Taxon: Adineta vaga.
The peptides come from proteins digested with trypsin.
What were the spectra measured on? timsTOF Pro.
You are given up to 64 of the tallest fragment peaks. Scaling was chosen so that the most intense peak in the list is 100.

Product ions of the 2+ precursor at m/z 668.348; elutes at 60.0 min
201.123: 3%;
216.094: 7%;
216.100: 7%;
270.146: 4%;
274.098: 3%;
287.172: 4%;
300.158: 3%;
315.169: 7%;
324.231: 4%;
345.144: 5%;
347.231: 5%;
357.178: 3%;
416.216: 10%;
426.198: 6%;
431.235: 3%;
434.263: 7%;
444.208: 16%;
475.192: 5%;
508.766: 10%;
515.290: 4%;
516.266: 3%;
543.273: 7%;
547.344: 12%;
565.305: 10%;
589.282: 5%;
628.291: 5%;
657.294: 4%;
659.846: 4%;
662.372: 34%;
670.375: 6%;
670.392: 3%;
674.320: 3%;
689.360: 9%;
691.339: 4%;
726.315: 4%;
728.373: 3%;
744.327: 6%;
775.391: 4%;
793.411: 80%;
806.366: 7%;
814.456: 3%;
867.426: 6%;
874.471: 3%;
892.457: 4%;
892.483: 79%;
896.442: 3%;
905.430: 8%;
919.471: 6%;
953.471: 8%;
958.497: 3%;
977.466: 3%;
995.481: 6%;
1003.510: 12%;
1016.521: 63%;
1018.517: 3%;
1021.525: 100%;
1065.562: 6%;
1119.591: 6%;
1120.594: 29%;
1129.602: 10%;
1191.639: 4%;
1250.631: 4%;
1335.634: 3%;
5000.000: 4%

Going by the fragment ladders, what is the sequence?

The neutral mass of the precursor (m/z 668.348, 2+) is 1334.681 Da.

In the y series, reading runs from the C-terminus and begins at water plus a proton (19.018):
y 347.231: +328.213 = a gap that this step does not resolve
y 434.263: +87.032 = S
y 547.344: +113.081 = L/I
y 662.372: +115.028 = D
y 793.411: +131.039 = M
y 892.483: +99.072 = V
y 1021.525: +129.042 = E
y 1120.594: +99.069 = V
y 1191.639: +71.045 = A
Step from the final y ion to the whole peptide (MH+): 144.05 = possibly G + S (order not shown)

b ladder (N-terminus first), start = proton (1.007):
b 216.100: +215.093 = possibly N + T, or Q + S (order not shown)
b 315.169: +99.069 = V
b 444.208: +129.039 = E
b 543.273: +99.065 = V
b 674.320: +131.047 = M

That gives <gap 144.05>AVEVMDLS<gap 328.213>; these steps do not settle the rest. Leu and Ile weigh the same, so both are written L.

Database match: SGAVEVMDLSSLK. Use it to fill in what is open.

SG accounts for the 144.05 gap (calc. 144.053).
SLK accounts for the 328.213 gap (calc. 328.211).
Total: 1334.675 Da calculated, 1334.681 Da from the precursor.

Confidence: confident, 99%
Assigned peaks: {"y(9)": 1021.525, "y(7)": 793.411, "y(8)": 892.483, "y(6)": 662.372, "y(10)": 1120.594, "b(5)": 444.208, "y(9)-H2O": 1003.510, "y(5)": 547.344, "a(5)": 416.216, "b(3)": 216.100, "b(4)": 315.169, "y(4)": 434.263, "b(6)": 543.273, "b(5)-H2O": 426.198, "y(3)": 347.231, "a(4)": 287.172, "y(7)-H2O": 775.391, "y(11)": 1191.639, "internal GAVE": 357.178, "y(8)-H2O": 874.471, "b(7)": 674.320, "internal AVE": 300.158, "internal LS": 201.123}
Probably co-isolated: YGPLVDC(+57.02)WVAR, 2+, precursor 668.33. Ions: y(5) 691.339, y(6) 806.366, y(7) 905.430, y(8) 1018.517